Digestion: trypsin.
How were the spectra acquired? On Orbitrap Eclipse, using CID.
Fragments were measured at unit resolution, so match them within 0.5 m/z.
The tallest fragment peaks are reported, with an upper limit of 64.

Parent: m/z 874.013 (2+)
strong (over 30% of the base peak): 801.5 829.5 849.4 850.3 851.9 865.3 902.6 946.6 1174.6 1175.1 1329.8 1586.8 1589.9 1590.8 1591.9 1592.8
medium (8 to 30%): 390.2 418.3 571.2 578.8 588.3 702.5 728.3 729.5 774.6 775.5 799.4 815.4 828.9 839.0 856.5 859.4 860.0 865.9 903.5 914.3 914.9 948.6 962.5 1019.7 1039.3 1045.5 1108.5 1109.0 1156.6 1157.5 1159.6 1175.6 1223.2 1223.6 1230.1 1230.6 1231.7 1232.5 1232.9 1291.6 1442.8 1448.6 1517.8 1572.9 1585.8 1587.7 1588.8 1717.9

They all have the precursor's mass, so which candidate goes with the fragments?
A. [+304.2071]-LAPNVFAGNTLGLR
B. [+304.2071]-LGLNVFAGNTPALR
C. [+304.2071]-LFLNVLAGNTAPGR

Best fit: B
Number of matched b and y ions: 7 for A, 14 for B and 4 for C.

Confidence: very high, 99%
Assigned peaks: 728.3 -> y7 | 799.4 -> y8 | 946.6 -> y9 | 1045.5 -> y10 | 1159.6 -> y11 | 1329.8 -> y13 | 418.3 -> b1 | 588.3 -> b3 | 702.5 -> b4 | 801.5 -> b5 | 948.6 -> b6 | 1019.7 -> b7 | 1291.6 -> b10 | 1572.9 -> b13 | 1442.8 -> b12-NH3 | 390.2 -> a1 | 865.3 -> parent-H2O(2+)